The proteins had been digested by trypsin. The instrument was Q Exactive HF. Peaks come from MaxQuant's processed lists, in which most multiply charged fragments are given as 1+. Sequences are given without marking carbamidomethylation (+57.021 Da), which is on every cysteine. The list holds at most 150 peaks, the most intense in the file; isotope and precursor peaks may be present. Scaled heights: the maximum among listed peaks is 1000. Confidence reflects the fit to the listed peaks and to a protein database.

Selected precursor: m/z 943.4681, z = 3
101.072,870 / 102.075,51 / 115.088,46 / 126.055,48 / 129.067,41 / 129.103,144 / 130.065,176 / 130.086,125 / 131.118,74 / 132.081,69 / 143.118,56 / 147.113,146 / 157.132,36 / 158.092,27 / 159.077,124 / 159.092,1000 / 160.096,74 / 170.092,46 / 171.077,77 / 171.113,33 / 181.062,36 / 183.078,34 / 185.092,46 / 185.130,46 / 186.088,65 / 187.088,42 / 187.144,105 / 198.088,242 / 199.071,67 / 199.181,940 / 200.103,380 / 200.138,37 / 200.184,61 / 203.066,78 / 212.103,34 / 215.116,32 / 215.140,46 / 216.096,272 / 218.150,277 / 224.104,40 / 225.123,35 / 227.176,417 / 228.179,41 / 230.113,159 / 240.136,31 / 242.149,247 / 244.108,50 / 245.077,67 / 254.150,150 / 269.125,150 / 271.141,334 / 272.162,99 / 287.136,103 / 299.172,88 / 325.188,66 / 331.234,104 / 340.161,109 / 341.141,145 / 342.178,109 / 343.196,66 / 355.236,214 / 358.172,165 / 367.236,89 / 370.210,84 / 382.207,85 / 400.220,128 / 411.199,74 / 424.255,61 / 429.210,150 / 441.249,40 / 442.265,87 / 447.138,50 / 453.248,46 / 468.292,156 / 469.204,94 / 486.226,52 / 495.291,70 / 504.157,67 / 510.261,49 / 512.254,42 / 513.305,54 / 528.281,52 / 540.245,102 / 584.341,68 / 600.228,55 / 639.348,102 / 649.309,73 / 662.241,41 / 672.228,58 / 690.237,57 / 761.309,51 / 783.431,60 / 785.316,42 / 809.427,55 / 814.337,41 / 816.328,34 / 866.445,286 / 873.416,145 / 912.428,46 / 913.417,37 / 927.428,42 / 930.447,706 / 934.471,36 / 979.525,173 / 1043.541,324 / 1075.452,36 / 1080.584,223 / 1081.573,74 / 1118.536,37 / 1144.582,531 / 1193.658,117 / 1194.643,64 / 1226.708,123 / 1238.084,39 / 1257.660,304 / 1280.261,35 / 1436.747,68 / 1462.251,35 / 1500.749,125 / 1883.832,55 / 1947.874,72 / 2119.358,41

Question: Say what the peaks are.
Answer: [(147.113, "y1"), (218.150, "y2"), (331.234, "y3"), (468.292, "y4"), (639.348, "y6"), (873.416, "y8"), (930.447, "y9"), (1043.541, "y10"), (1144.582, "y11"), (1257.660, "y12"), (1500.749, "y14"), (227.176, "b2"), (355.236, "b3"), (442.265, "b4"), (513.305, "b5"), (584.341, "b6"), (783.431, "b8"), (129.103, "y1-H2O"), (130.086, "y1-NH3"), (200.138, "y2-H2O"), (809.427, "y8-CH4SO"), (866.445, "y9-CH4SO"), (912.428, "y9-H2O"), (913.417, "y9-NH3"), (979.525, "y10-CH4SO"), (1080.584, "y11-CH4SO"), (1193.658, "y12-CH4SO"), (424.255, "b4-H2O"), (495.291, "b5-H2O"), (199.181, "a2"), (143.118, "internal AV-CO"), (157.132, "internal IA-CO"), (159.077, "internal SA"), (171.113, "internal AV"), (185.130, "internal IA"), (187.144, "internal LT-CO"), (198.088, "internal QS-H2O"), (200.103, "internal AQ"), (203.066, "internal SD"), (212.103, "internal SAA-H2O"), (215.140, "internal LT"), (216.096, "internal QS"), (230.113, "internal SAA"), (242.149, "internal LQ"), (244.108, "internal GW"), (245.077, "internal DE"), (254.150, "internal TLG-H2O"), (269.125, "internal QSA-H2O"), (271.141, "internal AAQ"), (272.162, "internal TLG"), (287.136, "internal QSA"), (299.172, "internal QAV"), (342.178, "internal AAQA"), (358.172, "internal QSAA"), (370.210, "internal AQAV"), (400.220, "internal LQSA"), (447.138, "internal SDED"), (101.072, "immonium Q"), (159.092, "immonium W"), (102.075, "immonium Q isotope"), (160.096, "immonium W isotope"), (200.184, "a2 isotope"), (228.179, "b2 isotope")]

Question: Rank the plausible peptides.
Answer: LLQSAAQAVSDEDGWLTLGSM[Oxidation]GNHIAK
Posterior probability: 99%

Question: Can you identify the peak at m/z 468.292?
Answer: m/z 468.292, ion y4, the last 4 residues (HIAK), charge 1+.

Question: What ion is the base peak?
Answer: m/z 159.092 is labelled immonium W, which refers to the immonium ion of tryptophan.

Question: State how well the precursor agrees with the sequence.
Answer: Expected m/z 943.4676; deviation +0.5 ppm.